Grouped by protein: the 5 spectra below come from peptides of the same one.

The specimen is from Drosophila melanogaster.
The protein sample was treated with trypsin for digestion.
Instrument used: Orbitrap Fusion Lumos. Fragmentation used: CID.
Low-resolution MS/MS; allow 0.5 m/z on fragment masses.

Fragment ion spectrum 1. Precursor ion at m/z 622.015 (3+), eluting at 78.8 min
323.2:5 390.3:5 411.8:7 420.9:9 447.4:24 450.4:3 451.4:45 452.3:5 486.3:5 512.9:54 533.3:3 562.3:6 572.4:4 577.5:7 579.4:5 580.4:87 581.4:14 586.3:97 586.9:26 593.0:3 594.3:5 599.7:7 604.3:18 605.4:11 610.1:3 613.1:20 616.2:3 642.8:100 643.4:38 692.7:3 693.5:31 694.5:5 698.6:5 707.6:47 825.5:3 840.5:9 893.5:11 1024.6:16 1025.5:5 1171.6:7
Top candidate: (tmtpro)-AAFGNGAMFIEK(tmtpro) (99%)
Assigned peaks:
420.9 y4 2+
447.4 b2
451.4 y1
452.3 y1 13C
486.3 y5 2+
512.9 b8 2+
562.3 y2-H2O
580.4 y2
581.4 y2 13C
586.3 b9 2+
594.3 b3
616.2 precursor-H2O 3+
642.8 b10 2+
693.5 y3
694.5 y3 13C
698.6 b11-H2O 2+
707.6 b11 2+
840.5 y4
893.5 b7
1024.6 b8 or y6-H2O
1171.6 b9

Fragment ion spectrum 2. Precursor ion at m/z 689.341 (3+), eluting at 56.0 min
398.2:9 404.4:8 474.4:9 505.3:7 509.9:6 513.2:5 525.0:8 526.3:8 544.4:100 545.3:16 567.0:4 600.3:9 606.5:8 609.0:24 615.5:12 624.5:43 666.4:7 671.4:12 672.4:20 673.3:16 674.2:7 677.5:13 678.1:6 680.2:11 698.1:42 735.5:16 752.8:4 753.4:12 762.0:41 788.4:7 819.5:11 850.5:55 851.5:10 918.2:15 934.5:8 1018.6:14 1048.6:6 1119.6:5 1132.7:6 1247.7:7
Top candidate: (tmtpro)-VTTEDPANDFQPNTGR (99%)
Assigned peaks:
404.4 b1
474.4 b6 2+
505.3 b2
509.9 b7 2+
525.0 y9 2+
526.3 y5-H2O
544.4 y5
545.3 y5 13C
567.0 b8 2+
606.5 b3
609.0 y11 2+
615.5 b9-H2O 2+
624.5 b9 2+
666.4 y12 2+
672.4 y6
698.1 b10 2+
735.5 b4
762.0 b11 2+
819.5 y7
850.5 b5
851.5 b5 13C
918.2 b14 2+
934.5 y8
1018.6 b7
1048.6 y9
1119.6 y10
1132.7 b8
1247.7 b9

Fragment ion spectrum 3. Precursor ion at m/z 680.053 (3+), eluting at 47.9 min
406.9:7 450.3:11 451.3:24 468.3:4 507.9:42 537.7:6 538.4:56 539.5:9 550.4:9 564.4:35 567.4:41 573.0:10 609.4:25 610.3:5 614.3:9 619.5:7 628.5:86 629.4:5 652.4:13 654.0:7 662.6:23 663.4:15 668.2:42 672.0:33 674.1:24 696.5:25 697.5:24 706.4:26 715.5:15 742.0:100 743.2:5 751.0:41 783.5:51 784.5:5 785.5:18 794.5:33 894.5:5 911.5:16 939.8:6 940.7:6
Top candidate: (tmtpro)-VISHASDLQSSASK(tmtpro) (99%)
Assigned peaks:
406.9 b5 2+
450.3 b6 2+
451.3 y1
507.9 b7 2+
538.4 y2
539.5 y2 13C
564.4 b8 2+
609.4 y3
610.3 y3 13C
614.3 y9 2+
619.5 b9-H2O 2+
628.5 b9 2+
672.0 b10 2+
674.1 precursor-H2O 3+
696.5 y4
706.4 b11-H2O 2+
715.5 b11 2+
742.0 b12-H2O 2+
751.0 b12 2+
783.5 y5
785.5 b13-H2O 2+
794.5 b13 2+ or b5-H2O
894.5 y6-NH3
911.5 y6

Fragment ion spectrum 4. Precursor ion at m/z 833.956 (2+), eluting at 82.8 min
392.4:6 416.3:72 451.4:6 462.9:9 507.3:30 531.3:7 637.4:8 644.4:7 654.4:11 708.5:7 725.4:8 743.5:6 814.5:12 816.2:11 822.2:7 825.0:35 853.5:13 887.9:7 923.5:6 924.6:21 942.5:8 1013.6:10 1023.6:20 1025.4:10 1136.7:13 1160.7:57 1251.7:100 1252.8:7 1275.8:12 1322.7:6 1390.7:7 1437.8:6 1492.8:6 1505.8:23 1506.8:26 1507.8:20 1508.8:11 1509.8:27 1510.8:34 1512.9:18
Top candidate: (tmtpro)-SDFAQAVIDAGLR (99%)
Assigned peaks:
392.4 b1
416.3 y4
462.9 y9-H2O 2+
507.3 b2
531.3 y5
644.4 y6
654.4 b3
708.5 b4-NH3
725.4 b4
743.5 y7
814.5 y8
825.0 precursor-H2O 2+
853.5 b5
924.6 b6
942.5 y9
1013.6 y10
1023.6 b7
1136.7 b8
1160.7 y11
1251.7 b9
1252.8 b9 13C
1275.8 y12
1322.7 b10
1492.8 b12

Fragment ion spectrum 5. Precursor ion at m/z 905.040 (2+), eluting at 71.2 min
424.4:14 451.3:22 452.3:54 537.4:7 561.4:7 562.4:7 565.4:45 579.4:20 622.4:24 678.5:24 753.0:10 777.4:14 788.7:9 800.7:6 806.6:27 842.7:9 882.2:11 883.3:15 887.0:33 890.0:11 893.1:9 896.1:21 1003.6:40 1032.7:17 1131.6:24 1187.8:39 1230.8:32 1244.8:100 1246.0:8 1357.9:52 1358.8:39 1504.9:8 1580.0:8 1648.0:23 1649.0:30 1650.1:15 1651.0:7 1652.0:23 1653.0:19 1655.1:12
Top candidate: (tmtpro)-FIGPSPEVVQK(tmtpro) (99%)
Assigned peaks:
424.4 a1
451.3 y1
452.3 b1
537.4 a2
561.4 y2-H2O
562.4 y2-NH3
565.4 b2
579.4 y2
622.4 b3
678.5 y3
777.4 y4
788.7 b5-H2O
806.6 b5
896.1 precursor-H2O 2+
1003.6 y6
1032.7 b7
1131.6 b8
1187.8 y8
1230.8 b9
1244.8 y9
1246.0 y9 13C
1357.9 y10

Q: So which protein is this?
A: Pyruvate carboxylase (Pcb, Q0E9E2).

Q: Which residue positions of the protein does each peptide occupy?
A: SDFAQAVIDAGLR (127-139), FIGPSPEVVQK (140-150), AAFGNGAMFIEK (228-239), VTTEDPANDFQPNTGR (380-395), VISHASDLQSSASK (431-444).

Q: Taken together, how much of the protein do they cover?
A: Residues covered: 66; residues in the protein: 1197; coverage: 6%.